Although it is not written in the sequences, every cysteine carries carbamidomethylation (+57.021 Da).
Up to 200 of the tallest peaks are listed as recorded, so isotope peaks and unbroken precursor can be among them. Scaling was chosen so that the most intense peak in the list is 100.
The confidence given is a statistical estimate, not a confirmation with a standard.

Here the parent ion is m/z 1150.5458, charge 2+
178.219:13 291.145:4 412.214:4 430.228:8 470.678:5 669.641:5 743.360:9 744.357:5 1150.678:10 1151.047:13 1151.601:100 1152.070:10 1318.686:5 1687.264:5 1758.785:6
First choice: MAIQVDKFNFESFPESPGEK
Estimated probability: 60%
What each peak is:
430.228 y4
743.360 y7
412.214 y4-H2O
744.357 y7 isotope

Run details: Origin (species): Homo sapiens. Conditions of this sample: material: retinal pigment epithelium, organelle-enriched fraction; clinical group: early AMD (Minnesota Grading System stage 2). Digestion of the proteins employed trypsin. The mass spectrometer was Orbitrap Fusion Lumos.